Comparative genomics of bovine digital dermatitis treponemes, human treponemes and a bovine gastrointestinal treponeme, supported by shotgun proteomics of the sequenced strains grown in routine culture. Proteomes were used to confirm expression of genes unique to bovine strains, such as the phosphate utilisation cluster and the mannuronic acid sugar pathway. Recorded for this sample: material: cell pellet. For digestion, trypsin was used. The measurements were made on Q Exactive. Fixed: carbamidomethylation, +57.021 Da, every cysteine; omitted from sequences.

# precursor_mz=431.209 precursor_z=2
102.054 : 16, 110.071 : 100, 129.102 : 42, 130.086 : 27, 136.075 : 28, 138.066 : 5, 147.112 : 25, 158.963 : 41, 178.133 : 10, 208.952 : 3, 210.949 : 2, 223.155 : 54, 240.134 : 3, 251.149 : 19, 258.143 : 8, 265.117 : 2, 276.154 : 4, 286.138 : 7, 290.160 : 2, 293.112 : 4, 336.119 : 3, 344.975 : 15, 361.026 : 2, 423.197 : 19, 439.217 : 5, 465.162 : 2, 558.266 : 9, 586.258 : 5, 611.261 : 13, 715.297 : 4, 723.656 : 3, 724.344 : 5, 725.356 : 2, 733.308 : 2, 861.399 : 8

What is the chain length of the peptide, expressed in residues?
7 residues in total.

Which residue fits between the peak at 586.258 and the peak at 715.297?
The residue mass of glutamate (E) is 129.043, which matches the gap of 129.039.

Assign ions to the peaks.
147.112	y1
276.154	y2
439.217	y3
611.261	y5
724.344	y6
251.149	b2
423.197	b4
586.258	b5
715.297	b6
129.102	y1-H2O
130.086	y1-NH3
258.143	y2-H2O
290.160	b3-H2O
223.155	a2
558.266	a5
265.117	int YE-CO
286.138	int IGD
293.112	int YE
336.119	int GDY
465.162	int GDYE
102.054	imm. E
110.071	imm. H
136.075	imm. Y

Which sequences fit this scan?
  HIGDYEK (confident)

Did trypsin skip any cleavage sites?
Count: 0.

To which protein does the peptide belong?
Tetratricopeptide repeat protein (HMPREF9195_00105, A0AA87NNY9, Treponema medium), residues 288 to 294.

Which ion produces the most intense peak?
m/z 110.071 is labelled imm. H, which refers to the immonium ion of histidine.